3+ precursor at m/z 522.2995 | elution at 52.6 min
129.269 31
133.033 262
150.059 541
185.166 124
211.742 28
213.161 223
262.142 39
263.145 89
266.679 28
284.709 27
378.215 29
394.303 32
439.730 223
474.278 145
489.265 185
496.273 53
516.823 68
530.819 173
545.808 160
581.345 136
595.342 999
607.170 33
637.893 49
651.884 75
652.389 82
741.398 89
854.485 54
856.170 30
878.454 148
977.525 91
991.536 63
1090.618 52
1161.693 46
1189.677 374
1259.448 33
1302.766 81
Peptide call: VLVHNVRELEILM
Conf.: very high, 99%
Other candidates: none close
Calculated mass: 1563.8807 Da | Error: -2.6 ppm | Backbone bonds with an ion: 6 of 12 | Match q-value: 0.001 | From protein: 60S ribosomal protein L32 (LOC113505587, A0A7E5WVI9) | Protein positions: 76-88 | Organism: Trichoplusia ni | Peptide ends: one end was not made by the enzyme
Peak assignments: 150.059 y(1) | 263.145 y(2) | 213.161 b(2) | 474.278 b(8)^2 | 530.819 b(9)^2 | 1189.677 b(10) | 595.342 b(10)^2 | 1302.766 b(11) | 651.884 b(11)^2 | 185.166 a(2) | 652.389 b(11)^2 13C

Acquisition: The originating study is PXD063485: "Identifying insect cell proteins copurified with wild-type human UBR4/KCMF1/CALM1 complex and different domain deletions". The sample was obtained from Trichoplusia ni. Proteolysis: trypsin. The spectra come from Orbitrap Exploris 480, and fragmentation was by HCD.